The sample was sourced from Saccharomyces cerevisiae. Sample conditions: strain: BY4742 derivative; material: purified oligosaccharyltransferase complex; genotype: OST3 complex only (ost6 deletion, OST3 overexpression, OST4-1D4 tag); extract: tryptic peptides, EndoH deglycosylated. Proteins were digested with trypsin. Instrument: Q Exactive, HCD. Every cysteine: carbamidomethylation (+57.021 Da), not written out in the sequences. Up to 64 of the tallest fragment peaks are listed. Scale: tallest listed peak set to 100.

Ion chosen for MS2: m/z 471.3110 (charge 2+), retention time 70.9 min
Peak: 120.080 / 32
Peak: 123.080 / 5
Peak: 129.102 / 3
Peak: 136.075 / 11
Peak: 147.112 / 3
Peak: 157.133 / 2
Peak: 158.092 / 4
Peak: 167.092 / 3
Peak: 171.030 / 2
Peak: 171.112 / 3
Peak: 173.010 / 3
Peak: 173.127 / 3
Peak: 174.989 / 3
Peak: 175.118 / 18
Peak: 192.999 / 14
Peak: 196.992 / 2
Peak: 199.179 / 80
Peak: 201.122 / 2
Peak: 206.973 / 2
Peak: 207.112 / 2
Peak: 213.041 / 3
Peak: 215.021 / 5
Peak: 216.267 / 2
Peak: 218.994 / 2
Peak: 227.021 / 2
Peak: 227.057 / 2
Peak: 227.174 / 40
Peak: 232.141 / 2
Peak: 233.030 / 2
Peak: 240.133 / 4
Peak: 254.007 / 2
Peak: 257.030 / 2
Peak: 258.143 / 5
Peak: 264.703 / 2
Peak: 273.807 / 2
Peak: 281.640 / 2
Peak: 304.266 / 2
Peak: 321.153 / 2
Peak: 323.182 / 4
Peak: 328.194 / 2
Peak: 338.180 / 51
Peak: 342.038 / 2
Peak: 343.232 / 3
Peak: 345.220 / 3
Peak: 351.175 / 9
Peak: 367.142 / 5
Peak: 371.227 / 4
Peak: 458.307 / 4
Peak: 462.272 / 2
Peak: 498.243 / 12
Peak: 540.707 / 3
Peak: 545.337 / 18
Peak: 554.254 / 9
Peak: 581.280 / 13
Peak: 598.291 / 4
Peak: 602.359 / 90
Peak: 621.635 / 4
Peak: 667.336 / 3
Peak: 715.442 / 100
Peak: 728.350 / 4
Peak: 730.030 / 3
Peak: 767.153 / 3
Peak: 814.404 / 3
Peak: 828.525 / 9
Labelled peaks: 175.12 -> y1, 232.14 -> y2, 345.22 -> y3, 458.31 -> y4, 545.34 -> y5, 602.36 -> y6, 715.44 -> y7, 828.53 -> y8, 227.17 -> b2, 158.09 -> y1-NH3, 328.19 -> y3-NH3, 199.18 -> a2, 171.11 -> internal-IG, 173.13 -> internal-SI-CO, 201.12 -> internal-SI, 240.13 -> internal-IGS-H2O, 258.14 -> internal-IGS, 371.23 -> internal-LIGS
First choice: LLIGSIIGR
Probability: 99%
Explained intensity: 60% | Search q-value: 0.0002 | From protein: Uncharacterized transporter YBR287W (YBR287W, P38355) | Residues: 327-335 | Protein's organism: Saccharomyces cerevisiae | Observed mass: 940.607 Da | Order not shown by the fragments: none